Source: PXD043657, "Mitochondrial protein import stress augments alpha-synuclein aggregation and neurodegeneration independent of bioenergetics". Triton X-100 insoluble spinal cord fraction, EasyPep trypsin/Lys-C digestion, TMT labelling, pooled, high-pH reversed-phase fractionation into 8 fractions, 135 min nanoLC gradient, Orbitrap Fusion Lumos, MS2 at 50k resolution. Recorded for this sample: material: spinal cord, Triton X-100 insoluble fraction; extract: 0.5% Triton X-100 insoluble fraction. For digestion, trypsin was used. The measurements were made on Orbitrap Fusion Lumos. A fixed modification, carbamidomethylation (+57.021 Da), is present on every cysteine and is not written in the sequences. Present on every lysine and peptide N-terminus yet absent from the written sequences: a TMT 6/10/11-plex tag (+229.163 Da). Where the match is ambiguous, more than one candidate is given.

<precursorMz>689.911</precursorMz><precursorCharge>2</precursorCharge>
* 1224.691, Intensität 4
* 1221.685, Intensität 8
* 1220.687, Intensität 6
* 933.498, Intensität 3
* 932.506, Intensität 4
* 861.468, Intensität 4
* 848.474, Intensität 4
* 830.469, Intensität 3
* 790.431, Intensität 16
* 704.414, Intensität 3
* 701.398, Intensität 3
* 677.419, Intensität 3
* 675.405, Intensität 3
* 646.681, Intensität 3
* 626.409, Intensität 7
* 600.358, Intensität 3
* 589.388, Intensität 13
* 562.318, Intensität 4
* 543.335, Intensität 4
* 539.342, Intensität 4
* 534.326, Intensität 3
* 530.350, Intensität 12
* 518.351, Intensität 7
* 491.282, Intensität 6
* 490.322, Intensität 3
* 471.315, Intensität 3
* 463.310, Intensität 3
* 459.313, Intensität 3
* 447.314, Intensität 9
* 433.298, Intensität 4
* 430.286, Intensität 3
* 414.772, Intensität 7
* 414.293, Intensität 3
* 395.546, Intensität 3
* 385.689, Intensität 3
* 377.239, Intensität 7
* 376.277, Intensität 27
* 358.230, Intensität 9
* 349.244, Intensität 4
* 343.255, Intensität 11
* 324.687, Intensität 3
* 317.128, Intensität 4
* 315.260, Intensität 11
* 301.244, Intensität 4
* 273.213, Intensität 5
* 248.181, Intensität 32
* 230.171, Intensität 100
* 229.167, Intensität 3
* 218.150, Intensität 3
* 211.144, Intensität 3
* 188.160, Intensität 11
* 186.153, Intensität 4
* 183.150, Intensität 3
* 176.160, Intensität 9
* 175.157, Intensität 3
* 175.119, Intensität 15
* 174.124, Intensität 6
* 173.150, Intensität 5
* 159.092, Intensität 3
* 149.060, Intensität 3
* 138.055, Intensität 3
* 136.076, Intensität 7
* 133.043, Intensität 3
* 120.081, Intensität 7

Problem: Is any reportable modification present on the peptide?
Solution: No, none.

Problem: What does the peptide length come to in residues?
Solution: 10 amino acid residues.

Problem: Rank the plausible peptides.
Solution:
1. FGGALDAAAK: 99%

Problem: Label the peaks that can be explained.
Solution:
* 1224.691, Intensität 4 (?)
* 1221.685, Intensität 8 (?)
* 1220.687, Intensität 6 (?)
* 933.498, Intensität 3 (?)
* 932.506, Intensität 4 (b_8)
* 861.468, Intensität 4 (b_7)
* 848.474, Intensität 4 (?)
* 830.469, Intensität 3 (?)
* 790.431, Intensität 16 (b_6)
* 704.414, Intensität 3 (y_5)
* 701.398, Intensität 3 (?)
* 677.419, Intensität 3 (?)
* 675.405, Intensität 3 (b_5)
* 646.681, Intensität 3 (?)
* 626.409, Intensität 7 (?)
* 600.358, Intensität 3 (?)
* 589.388, Intensität 13 (y_4)
* 562.318, Intensität 4 (b_4)
* 543.335, Intensität 4 (?)
* 539.342, Intensität 4 (?)
* 534.326, Intensität 3 (a_4)
* 530.350, Intensität 12 (?)
* 518.351, Intensität 7 (y_3)
* 491.282, Intensität 6 (b_3)
* 490.322, Intensität 3 (?)
* 471.315, Intensität 3 (?)
* 463.310, Intensität 3 (?)
* 459.313, Intensität 3 (?)
* 447.314, Intensität 9 (y_2)
* 433.298, Intensität 4 (?)
* 430.286, Intensität 3 (y_2-NH3)
* 414.772, Intensität 7 (?)
* 414.293, Intensität 3 (?)
* 395.546, Intensität 3 (?)
* 385.689, Intensität 3 (?)
* 377.239, Intensität 7 (b_1)
* 376.277, Intensität 27 (y_1)
* 358.230, Intensität 9 (?)
* 349.244, Intensität 4 (a_1)
* 343.255, Intensität 11 (?)
* 324.687, Intensität 3 (?)
* 317.128, Intensität 4 (?)
* 315.260, Intensität 11 (?)
* 301.244, Intensität 4 (?)
* 273.213, Intensität 5 (?)
* 248.181, Intensität 32 (?)
* 230.171, Intensität 100 (whole tag)
* 229.167, Intensität 3 (?)
* 218.150, Intensität 3 (?)
* 211.144, Intensität 3 (?)
* 188.160, Intensität 11 (?)
* 186.153, Intensität 4 (?)
* 183.150, Intensität 3 (?)
* 176.160, Intensität 9 (?)
* 175.157, Intensität 3 (?)
* 175.119, Intensität 15 (?)
* 174.124, Intensität 6 (?)
* 173.150, Intensität 5 (?)
* 159.092, Intensität 3 (?)
* 149.060, Intensität 3 (?)
* 138.055, Intensität 3 (?)
* 136.076, Intensität 7 (?)
* 133.043, Intensität 3 (?)
* 120.081, Intensität 7 (Imm-F)

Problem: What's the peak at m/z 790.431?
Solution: Assignment for m/z 790.431: b_6, i.e. the first 6 residues (FGGALD), charge 1+.

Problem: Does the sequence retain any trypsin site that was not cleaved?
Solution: Missed cleavages: none.